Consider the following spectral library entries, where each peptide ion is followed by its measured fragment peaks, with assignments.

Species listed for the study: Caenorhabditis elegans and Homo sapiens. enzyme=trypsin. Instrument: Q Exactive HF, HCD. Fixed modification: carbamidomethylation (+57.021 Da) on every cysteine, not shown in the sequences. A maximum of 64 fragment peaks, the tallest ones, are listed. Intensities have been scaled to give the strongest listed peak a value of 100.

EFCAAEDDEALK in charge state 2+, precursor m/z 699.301
- m/z=101.071, I=21
- m/z=102.055, I=19 <a1>
- m/z=110.072, I=32
- m/z=120.081, I=39 <immonium F>
- m/z=129.103, I=39 <y1-18>
- m/z=130.087, I=25 <y1-17>
- m/z=133.043, I=100 <immonium C(cam)>
- m/z=136.062, I=19
- m/z=136.076, I=24
- m/z=141.066, I=9
- m/z=147.113, I=52 <y1>
- m/z=152.057, I=14
- m/z=159.076, I=9
- m/z=171.113, I=8
- m/z=173.129, I=10
- m/z=175.119, I=30
- m/z=183.113, I=8
- m/z=183.149, I=16
- m/z=185.164, I=15
- m/z=186.091, I=7
- m/z=201.087, I=10 <int. AE>
- m/z=201.123, I=12
- m/z=204.080, I=30 <int. CA-28>
- m/z=204.135, I=7
- m/z=213.160, I=7
- m/z=215.139, I=13
- m/z=228.136, I=8
- m/z=231.115, I=35
- m/z=232.075, I=15 <int. CA>
- m/z=245.075, I=8 <int. ED>
- m/z=249.123, I=67 <a2>
- m/z=259.109, I=27 <b2-18>
- m/z=260.197, I=24 <y2>
- m/z=272.170, I=7
- m/z=276.134, I=8
- m/z=277.119, I=12 <b2>
- m/z=303.113, I=11 <int. CAA>
- m/z=316.111, I=16
- m/z=328.129, I=22
- m/z=331.233, I=17 <y3>
- m/z=360.105, I=9 <int. EDD>
- m/z=369.138, I=7
- m/z=371.171, I=7
- m/z=399.163, I=17
- m/z=419.138, I=49 <b3-18>
- m/z=431.142, I=14 <int. AEDD>
- m/z=437.151, I=7 <b3>
- m/z=460.277, I=12 <y4>
- m/z=484.166, I=7
- m/z=490.177, I=11 <b4-18>
- m/z=560.187, I=8
- m/z=564.262, I=7
- m/z=575.301, I=14 <y5>
- m/z=658.700, I=7
- m/z=658.824, I=7
- m/z=659.409, I=7
- m/z=677.331, I=12
- m/z=690.333, I=22 <y6>
- m/z=730.443, I=7
- m/z=819.366, I=31 <y7>
- m/z=890.410, I=58 <y8>
- m/z=961.452, I=36 <y9>
- m/z=1042.551, I=8
- m/z=1121.479, I=21 <y10>
Match confidence: 99%

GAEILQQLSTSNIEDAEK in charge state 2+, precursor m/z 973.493
- m/z=136.076, I=13
- m/z=147.113, I=19 <y1>
- m/z=169.133, I=7
- m/z=170.060, I=18
- m/z=175.119, I=14
- m/z=197.129, I=15
- m/z=199.180, I=9 <int. IL-28>
- m/z=201.086, I=8 <int. AE>
- m/z=201.123, I=9 <int. LS>
- m/z=213.087, I=12
- m/z=215.138, I=14 <int. EI-28>
- m/z=227.176, I=7 <int. IL>
- m/z=230.113, I=7 <a3>
- m/z=240.097, I=10 <b3-18>
- m/z=242.150, I=22 <int. LQ>
- m/z=243.134, I=12 <int. EI>
- m/z=257.124, I=14 <int. QQ>
- m/z=258.109, I=100 <b3>
- m/z=258.142, I=9 <y2-18>
- m/z=261.124, I=8
- m/z=298.176, I=7
- m/z=309.159, I=14
- m/z=314.173, I=7 <int. AEI>
- m/z=315.165, I=7 <int. SNI>
- m/z=325.187, I=11
- m/z=326.170, I=19
- m/z=337.153, I=10
- m/z=343.198, I=26 <a4>
- m/z=347.192, I=16 <y3>
- m/z=353.182, I=18 <b4-18>
- m/z=370.210, I=18 <int. LQQ>
- m/z=371.193, I=62 <b4>
- m/z=407.228, I=8
- m/z=411.260, I=9
- m/z=427.181, I=22
- m/z=439.252, I=10
- m/z=456.282, I=9 <a5>
- m/z=462.220, I=26 <y4>
- m/z=482.226, I=9
- m/z=484.277, I=19 <b5>
- m/z=499.250, I=11
- m/z=526.246, I=10
- m/z=591.264, I=30 <y5>
- m/z=595.305, I=7 <b6-17>
- m/z=612.333, I=7 <b6>
- m/z=704.351, I=12 <y6>
- m/z=818.393, I=14 <y7>
- m/z=905.420, I=22 <y8>
- m/z=920.430, I=11
- m/z=924.435, I=11
- m/z=1006.477, I=15 <y9>
- m/z=1093.500, I=58 <y10>
- m/z=1206.583, I=36 <y11>
- m/z=1317.618, I=19 <y12-17>
- m/z=1334.643, I=16 <y12>
- m/z=1335.620, I=9
- m/z=1359.642, I=16
- m/z=1445.682, I=22 <y13-17>
- m/z=1446.668, I=12
- m/z=1462.695, I=11 <y13>
- m/z=1463.678, I=10
- m/z=1474.673, I=8
- m/z=1538.622, I=7
- m/z=1575.771, I=13 <y14>
Match confidence: 99%

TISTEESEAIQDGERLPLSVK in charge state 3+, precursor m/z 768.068
- m/z=169.097, I=14
- m/z=169.133, I=3
- m/z=171.077, I=7 <int. ST-18>
- m/z=175.119, I=4
- m/z=183.150, I=5 <int. LP-28>
- m/z=185.093, I=3
- m/z=187.144, I=100 <a2>
- m/z=189.087, I=5 <int. ST>
- m/z=197.129, I=3 <b2-18>
- m/z=201.123, I=3 <int. IS>
- m/z=204.135, I=3
- m/z=211.144, I=3 <int. LP>
- m/z=213.087, I=4 <int. TE-18>
- m/z=215.139, I=29 <b2>
- m/z=217.082, I=6 <int. ES>
- m/z=219.113, I=3
- m/z=231.097, I=3 <int. TE>
- m/z=243.133, I=6
- m/z=246.181, I=4 <y2>
- m/z=253.064, I=3
- m/z=259.092, I=3 <int. EE>
- m/z=282.181, I=7
- m/z=284.159, I=3 <b3-18>
- m/z=288.119, I=5 <int. SEA>
- m/z=300.119, I=6
- m/z=302.171, I=3 <b3>
- m/z=328.114, I=3
- m/z=333.176, I=4
- m/z=333.214, I=7 <y3>
- m/z=341.144, I=4
- m/z=372.194, I=4
- m/z=447.171, I=3 <int. STEE>
- m/z=543.352, I=8 <y5>
- m/z=590.317, I=4
- m/z=621.345, I=4 <y11^2>
- m/z=677.889, I=4 <y12^2>
- m/z=713.419, I=5
- m/z=713.912, I=4
- m/z=777.929, I=3 <y14^2>
- m/z=821.446, I=11 <y15^2>
- m/z=861.382, I=3
- m/z=862.384, I=3
- m/z=871.543, I=3
- m/z=877.460, I=3 <y16-17^2>
- m/z=885.965, I=9 <y16^2>
- m/z=946.485, I=8
- m/z=950.490, I=8 <y17^2>
- m/z=962.434, I=3
- m/z=998.602, I=11 <y9>
- m/z=1001.010, I=5 <y18^2>
- m/z=1036.022, I=4 <y19-17^2>
- m/z=1044.531, I=21 <y19^2>
- m/z=1075.527, I=5
- m/z=1113.627, I=6 <y10>
- m/z=1146.567, I=4
- m/z=1224.670, I=3 <y11-17>
- m/z=1241.685, I=12 <y11>
- m/z=1252.495, I=4
- m/z=1253.498, I=9
- m/z=1293.633, I=3
- m/z=1354.770, I=5 <y12>
- m/z=1366.584, I=4
- m/z=1425.818, I=5 <y13>
- m/z=1641.877, I=3 <y15>
Match confidence: 99%

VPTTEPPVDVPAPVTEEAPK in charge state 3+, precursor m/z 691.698
- m/z=147.076, I=8
- m/z=147.113, I=19 <y1>
- m/z=157.061, I=27
- m/z=157.134, I=11
- m/z=169.097, I=31
- m/z=169.133, I=27 <a2>
- m/z=171.149, I=6
- m/z=175.071, I=11
- m/z=175.119, I=10
- m/z=182.045, I=9
- m/z=183.076, I=8
- m/z=185.129, I=8
- m/z=187.107, I=6
- m/z=197.129, I=20 <b2>
- m/z=199.180, I=6
- m/z=201.123, I=9
- m/z=228.098, I=100
- m/z=233.165, I=10
- m/z=244.165, I=27 <y2>
- m/z=246.108, I=69
- m/z=263.069, I=9
- m/z=276.134, I=10
- m/z=294.181, I=7 <int. PPV>
- m/z=298.175, I=9 <b3>
- m/z=303.202, I=27
- m/z=312.156, I=13 <int. PVD>
- m/z=315.203, I=9 <y3>
- m/z=331.197, I=15
- m/z=341.181, I=6
- m/z=359.193, I=15
- m/z=361.689, I=8
- m/z=405.175, I=6
- m/z=409.208, I=76 <int. PPVD>
- m/z=418.230, I=15
- m/z=427.222, I=8 <y4-17>
- m/z=429.199, I=11 <int. PTTE>
- m/z=435.731, I=46 <y8^2>
- m/z=444.248, I=6 <y4>
- m/z=489.268, I=16
- m/z=508.279, I=18 <int. PPVDV>
- m/z=510.256, I=12 <b5-18>
- m/z=528.267, I=28 <b5>
- m/z=556.260, I=12 <y5-17>
- m/z=607.347, I=6
- m/z=620.307, I=21
- m/z=625.320, I=18 <b6>
- m/z=627.297, I=17 <int. PVTEEA>
- m/z=674.336, I=33 <y6>
- m/z=724.359, I=6
- m/z=731.335, I=6
- m/z=749.350, I=31
- m/z=773.406, I=11 <y7>
- m/z=795.385, I=8
- m/z=850.393, I=7
- m/z=859.399, I=7
- m/z=860.383, I=24
- m/z=870.458, I=50 <y8>
- m/z=877.409, I=32
- m/z=936.466, I=36 <b9>
- m/z=941.487, I=10 <y9>
- m/z=1024.477, I=66
- m/z=1035.535, I=13 <b10>
- m/z=1038.547, I=31 <y10>
- m/z=1137.566, I=14
Match confidence: 99%

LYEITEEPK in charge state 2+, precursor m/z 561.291
- m/z=84.045, I=4 <immonium E-18>
- m/z=84.081, I=10 <immonium K-17>
- m/z=86.097, I=92 <immonium L/I>
- m/z=102.055, I=7 <immonium E>
- m/z=110.072, I=12
- m/z=115.087, I=4
- m/z=120.081, I=10
- m/z=129.103, I=17 <y1-18>
- m/z=130.086, I=8 <y1-17>
- m/z=136.076, I=100 <immonium Y>
- m/z=143.082, I=4
- m/z=147.113, I=18 <y1>
- m/z=155.081, I=4
- m/z=157.134, I=10
- m/z=160.079, I=4
- m/z=169.133, I=14
- m/z=171.113, I=13
- m/z=173.128, I=11
- m/z=175.119, I=11
- m/z=185.128, I=4
- m/z=197.128, I=14 <int. IT-18>
- m/z=199.107, I=11
- m/z=199.180, I=17
- m/z=201.123, I=6
- m/z=204.134, I=4
- m/z=210.064, I=4
- m/z=215.139, I=7 <int. IT>
- m/z=217.082, I=5
- m/z=226.118, I=6
- m/z=226.155, I=8 <y2-18>
- m/z=227.175, I=6
- m/z=231.097, I=8 <int. TE>
- m/z=243.134, I=5 <int. EI>
- m/z=244.166, I=63 <y2>
- m/z=249.098, I=4
- m/z=249.160, I=74 <a2>
- m/z=258.145, I=4
- m/z=265.118, I=5 <int. YE-28>
- m/z=277.156, I=25 <b2>
- m/z=293.112, I=9 <int. YE>
- m/z=298.176, I=6
- m/z=316.114, I=4
- m/z=344.183, I=5 <int. EIT>
- m/z=355.197, I=16 <y3-18>
- m/z=360.139, I=9 <int. TEE>
- m/z=373.208, I=4 <y3>
- m/z=406.197, I=7 <b3>
- m/z=428.260, I=4
- m/z=473.224, I=6 <int. EITE>
- m/z=510.245, I=6
- m/z=593.306, I=5
- m/z=603.294, I=16 <y5>
- m/z=716.382, I=15 <y6>
- m/z=733.361, I=6
- m/z=759.359, I=12
- m/z=823.362, I=13
- m/z=827.419, I=5 <y7-18>
- m/z=832.428, I=9
- m/z=845.425, I=26 <y7>
- m/z=858.427, I=4
- m/z=888.472, I=4
- m/z=896.437, I=4
- m/z=922.428, I=5
- m/z=1008.489, I=7 <y8>
Match confidence: 99%